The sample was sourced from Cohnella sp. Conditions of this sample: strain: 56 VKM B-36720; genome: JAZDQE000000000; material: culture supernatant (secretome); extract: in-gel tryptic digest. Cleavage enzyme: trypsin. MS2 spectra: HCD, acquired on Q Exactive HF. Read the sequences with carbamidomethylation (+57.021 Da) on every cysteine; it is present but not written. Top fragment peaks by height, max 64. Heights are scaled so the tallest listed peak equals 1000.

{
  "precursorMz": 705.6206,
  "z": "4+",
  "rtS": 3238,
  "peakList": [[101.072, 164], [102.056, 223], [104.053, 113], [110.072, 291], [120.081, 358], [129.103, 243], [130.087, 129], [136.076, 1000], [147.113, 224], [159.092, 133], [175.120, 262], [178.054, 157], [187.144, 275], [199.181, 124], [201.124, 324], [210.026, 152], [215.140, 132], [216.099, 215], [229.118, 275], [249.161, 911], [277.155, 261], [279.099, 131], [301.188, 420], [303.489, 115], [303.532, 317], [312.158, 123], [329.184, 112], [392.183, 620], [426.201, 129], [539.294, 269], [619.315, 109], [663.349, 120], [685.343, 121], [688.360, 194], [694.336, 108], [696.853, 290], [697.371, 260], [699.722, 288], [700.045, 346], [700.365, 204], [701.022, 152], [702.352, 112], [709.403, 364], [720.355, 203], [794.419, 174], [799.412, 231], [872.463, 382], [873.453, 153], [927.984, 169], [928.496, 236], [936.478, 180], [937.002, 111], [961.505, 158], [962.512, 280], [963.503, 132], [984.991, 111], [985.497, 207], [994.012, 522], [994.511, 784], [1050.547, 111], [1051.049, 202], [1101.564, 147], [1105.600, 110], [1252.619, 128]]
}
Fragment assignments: imm(Q) = 101.072, imm(E) = 102.056, imm(M) = 104.053, imm(H) = 110.072, y1-H2O = 129.103, y1-NH3 = 130.087, imm(Y) = 136.076, y1 = 147.113, int TI-CO = 187.144, int DL-CO = 201.124, int TI = 215.140, int NT = 216.099, int DL = 229.118, a2 = 249.161, b2 = 277.155, int YD = 279.099, y3 = 301.188, int LNT = 329.184, b3 = 392.183, y5 = 539.294, b5 = 619.315, b6-H2O = 702.352, y7 = 709.403, b6 = 720.355, y15^2+ = 794.419, y17^2+ = 872.463, y18-NH3^2+ = 927.984, y19-H2O^2+ = 984.991, y19-NH3^2+ = 985.497, y19^2+ = 994.012, y19^2+ iso1 = 994.511, y20^2+ = 1050.547, y20^2+ iso1 = 1051.049, y11 = 1105.600
Candidate: LYDLNTIDQGVVHVM[+15.9949]GPELGLTHPGK (0.99)
Elemental formula: C125H199N33O39S | Backbone bonds with an ion: 12 of 25 | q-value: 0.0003